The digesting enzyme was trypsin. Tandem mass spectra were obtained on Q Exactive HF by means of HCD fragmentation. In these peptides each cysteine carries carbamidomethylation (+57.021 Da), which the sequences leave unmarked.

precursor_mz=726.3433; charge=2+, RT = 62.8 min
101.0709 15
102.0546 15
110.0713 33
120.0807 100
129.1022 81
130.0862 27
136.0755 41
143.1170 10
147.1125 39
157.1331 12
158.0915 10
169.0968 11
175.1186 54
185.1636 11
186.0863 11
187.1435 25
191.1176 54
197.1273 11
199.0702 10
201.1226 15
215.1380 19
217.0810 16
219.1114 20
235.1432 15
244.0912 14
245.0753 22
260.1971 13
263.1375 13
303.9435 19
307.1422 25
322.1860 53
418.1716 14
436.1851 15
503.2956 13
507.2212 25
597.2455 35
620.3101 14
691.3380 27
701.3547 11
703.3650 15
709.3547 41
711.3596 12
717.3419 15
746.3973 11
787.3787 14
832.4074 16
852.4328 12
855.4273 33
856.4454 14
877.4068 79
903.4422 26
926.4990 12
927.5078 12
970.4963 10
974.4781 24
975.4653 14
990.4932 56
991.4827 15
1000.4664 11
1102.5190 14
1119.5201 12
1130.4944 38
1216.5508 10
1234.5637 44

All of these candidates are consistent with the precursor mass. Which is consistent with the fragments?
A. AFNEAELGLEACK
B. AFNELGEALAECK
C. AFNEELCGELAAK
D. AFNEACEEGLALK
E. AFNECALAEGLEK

AFNELGEALAECK, labeled B. Number of matched b and y ions: 7 for A, 10 for B, 5 for C, 5 for D and 4 for E.

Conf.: 99%
Fragment annotation: {"imm E": 102.05, "imm F": 120.08, "y1-H2O": 129.10, "y1-NH3": 130.09, "y1": 147.11, "a2": 191.12, "b2": 219.11, "y2": 307.14, "y3-H2O": 418.17, "y3": 436.19, "y4": 507.22, "y5": 620.31, "y6": 691.34, "precursor-H2O^2+": 717.34, "y8": 877.41, "y9": 990.49, "y10-NH3": 1102.52, "y10": 1119.52, "y11-NH3": 1216.55}